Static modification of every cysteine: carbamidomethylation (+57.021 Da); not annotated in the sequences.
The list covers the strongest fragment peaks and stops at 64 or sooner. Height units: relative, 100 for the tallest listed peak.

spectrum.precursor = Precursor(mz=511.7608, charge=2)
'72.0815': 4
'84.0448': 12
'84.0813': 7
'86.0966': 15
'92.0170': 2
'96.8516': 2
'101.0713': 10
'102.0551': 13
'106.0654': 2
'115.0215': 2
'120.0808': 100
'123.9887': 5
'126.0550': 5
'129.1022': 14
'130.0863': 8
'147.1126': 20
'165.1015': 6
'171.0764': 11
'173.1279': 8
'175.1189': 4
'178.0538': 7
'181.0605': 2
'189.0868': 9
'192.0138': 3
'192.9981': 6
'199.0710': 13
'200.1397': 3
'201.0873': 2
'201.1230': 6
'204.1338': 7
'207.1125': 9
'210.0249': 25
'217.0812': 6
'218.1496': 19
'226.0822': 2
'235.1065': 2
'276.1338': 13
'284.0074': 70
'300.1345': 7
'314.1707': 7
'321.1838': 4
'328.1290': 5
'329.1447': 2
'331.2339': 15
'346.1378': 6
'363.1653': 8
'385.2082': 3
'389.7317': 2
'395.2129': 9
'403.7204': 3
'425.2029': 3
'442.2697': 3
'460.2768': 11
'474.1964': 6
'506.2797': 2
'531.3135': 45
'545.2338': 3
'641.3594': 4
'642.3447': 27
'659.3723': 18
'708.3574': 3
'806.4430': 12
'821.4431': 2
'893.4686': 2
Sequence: ESFQAELAK
Assignment confidence: 99%
Modifications: none
Chemical formula: C45H71N11O16
Monoisotopic mass: 1021.5080 Da
Cleavages seen: 8 of 8
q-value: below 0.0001
Protein match: Peptide methionine sulfoxide reductase MsrA (msrA, Q9HUF1)
Protein's organism: Pseudomonas aeruginosa
Neutral mass: 1021.507 Da
Residues the ladder does not order: none
Ion assignments: 84.0448 = immonium E-H2O; 84.0813 = immonium K-NH3; 86.0966 = immonium L/I; 101.0713 = immonium Q; 102.0551 = a_1; 120.0808 = immonium F; 129.1022 = y_1-H2O; 130.0863 = y_1-NH3; 147.1126 = y_1; 189.0868 = a_2; 199.0710 = b_2-H2O; 200.1397 = y_2-H2O; 201.0873 = internal-AE; 201.1230 = y_2-NH3; 207.1125 = internal-SF-CO; 217.0812 = b_2; 218.1496 = y_2; 235.1065 = internal-SF; 276.1338 = internal-FQ; 314.1707 = internal-AEL; 321.1838 = y_6-H2O++; 329.1447 = internal-QAE; 331.2339 = y_3; 346.1378 = b_3-H2O; 363.1653 = internal-SFQ; 385.2082 = internal-AELA; 395.2129 = y_7-NH3++; 403.7204 = y_7++; 442.2697 = y_4-H2O; 460.2768 = y_4; 474.1964 = b_4-H2O; 531.3135 = y_5; 545.2338 = b_5-H2O; 641.3594 = y_6-H2O; 642.3447 = y_6-NH3; 659.3723 = y_6; 806.4430 = y_7; 893.4686 = y_8

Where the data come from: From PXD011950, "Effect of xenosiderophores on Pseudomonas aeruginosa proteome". Species of origin: Pseudomonas aeruginosa PAO1. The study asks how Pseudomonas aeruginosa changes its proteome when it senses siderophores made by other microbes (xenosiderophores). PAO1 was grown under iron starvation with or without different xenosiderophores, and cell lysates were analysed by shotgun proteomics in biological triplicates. Conditions of this sample: strain: PAO1; material: cell lysate; medium: iron-starvation medium. The proteins had been digested by trypsin. The experiment used Q Exactive as its mass spectrometer.